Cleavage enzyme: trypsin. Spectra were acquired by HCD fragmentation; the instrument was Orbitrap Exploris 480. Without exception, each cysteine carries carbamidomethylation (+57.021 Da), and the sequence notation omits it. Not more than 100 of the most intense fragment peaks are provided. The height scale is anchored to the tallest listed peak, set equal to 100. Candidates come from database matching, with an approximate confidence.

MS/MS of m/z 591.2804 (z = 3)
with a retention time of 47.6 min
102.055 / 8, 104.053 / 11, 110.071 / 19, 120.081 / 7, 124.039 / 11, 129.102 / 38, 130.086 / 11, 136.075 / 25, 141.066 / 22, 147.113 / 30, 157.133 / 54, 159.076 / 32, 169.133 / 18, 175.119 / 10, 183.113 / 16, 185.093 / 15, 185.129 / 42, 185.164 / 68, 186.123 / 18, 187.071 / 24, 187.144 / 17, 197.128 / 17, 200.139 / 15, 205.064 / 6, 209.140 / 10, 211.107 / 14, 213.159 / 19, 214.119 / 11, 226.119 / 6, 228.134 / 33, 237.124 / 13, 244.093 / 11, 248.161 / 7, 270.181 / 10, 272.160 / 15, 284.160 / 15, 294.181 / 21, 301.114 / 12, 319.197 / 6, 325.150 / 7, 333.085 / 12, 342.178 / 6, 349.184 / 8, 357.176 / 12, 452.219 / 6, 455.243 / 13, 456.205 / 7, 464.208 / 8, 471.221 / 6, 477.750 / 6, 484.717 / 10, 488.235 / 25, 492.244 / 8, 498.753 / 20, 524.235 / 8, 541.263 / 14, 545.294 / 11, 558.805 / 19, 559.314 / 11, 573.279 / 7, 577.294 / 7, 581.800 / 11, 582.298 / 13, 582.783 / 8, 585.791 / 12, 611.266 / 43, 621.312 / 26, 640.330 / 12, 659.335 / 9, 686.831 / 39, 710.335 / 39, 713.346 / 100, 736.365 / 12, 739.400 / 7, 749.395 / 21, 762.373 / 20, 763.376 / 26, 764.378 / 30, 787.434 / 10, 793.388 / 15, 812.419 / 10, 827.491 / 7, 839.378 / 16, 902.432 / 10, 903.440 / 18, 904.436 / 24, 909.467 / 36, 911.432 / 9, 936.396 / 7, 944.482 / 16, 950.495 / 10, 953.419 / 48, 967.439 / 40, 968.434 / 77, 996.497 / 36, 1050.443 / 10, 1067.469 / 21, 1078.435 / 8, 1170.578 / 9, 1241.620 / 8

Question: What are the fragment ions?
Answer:
ion	m/z
y1 +K	147.113
y2 +T	248.161
y3 +A	319.197
y5 +PE	545.294
y6 +N	659.335
y7 +K	787.434
y8 +Y	950.495
y10 +GY	1170.578
y10++	585.791
y11 +A	1241.620
y11++	621.312
y12++ +M	686.831
y13++ +V	736.365
y14++ +N	793.388
b2 +GE	187.071
b3 +N	301.114
y1-H2O	129.102
y1-NH3	130.086
a2	159.076
imm E	102.055
imm M	104.053
imm Y	136.075

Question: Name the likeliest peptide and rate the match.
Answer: GENVMAGYYKNPEATK (99%)
Likely co-fragmented peptide: VIGM[Oxidation]GGALDSSR (2+), giving y1 175.119, b2 213.159, b3 270.181, y3 349.184, y4 464.208, y5 577.294, y8 762.373